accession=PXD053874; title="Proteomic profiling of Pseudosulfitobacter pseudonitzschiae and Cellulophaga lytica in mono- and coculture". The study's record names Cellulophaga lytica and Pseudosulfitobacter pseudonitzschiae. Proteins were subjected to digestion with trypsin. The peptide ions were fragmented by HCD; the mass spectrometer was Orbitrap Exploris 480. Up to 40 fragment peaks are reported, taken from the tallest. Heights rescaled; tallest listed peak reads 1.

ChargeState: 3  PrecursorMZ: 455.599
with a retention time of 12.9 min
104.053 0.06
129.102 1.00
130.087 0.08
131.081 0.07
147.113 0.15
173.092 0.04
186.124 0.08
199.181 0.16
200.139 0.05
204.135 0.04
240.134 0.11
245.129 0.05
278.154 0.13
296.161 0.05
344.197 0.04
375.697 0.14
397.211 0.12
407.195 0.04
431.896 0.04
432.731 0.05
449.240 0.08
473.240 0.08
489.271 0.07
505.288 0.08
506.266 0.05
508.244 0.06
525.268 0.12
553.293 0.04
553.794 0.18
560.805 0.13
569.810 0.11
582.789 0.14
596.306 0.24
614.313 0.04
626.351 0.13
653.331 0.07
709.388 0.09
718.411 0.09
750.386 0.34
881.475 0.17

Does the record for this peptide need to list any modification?
Modifications to report: none.

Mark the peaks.
y1 +K 147.11, y2 +G 204.14, y7 718.41, y8 +Y 881.48, y9²⁺ +K 505.29, y10²⁺ +E 569.81, y11²⁺ +I 626.35, y1-H2O 129.10, y1-NH3 130.09, y2-H2O 186.12, y8-NH3²⁺ 432.73, y10-H2O²⁺ 560.81, a2 199.18

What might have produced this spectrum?
IIEKYGTDLKGK
Match probability: 0.99
Other possibilities: n/a

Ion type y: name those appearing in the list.
y1, y2, y7, y8, y9, y10 and y11.

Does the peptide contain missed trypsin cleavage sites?
The count is 2, after K4 and K10.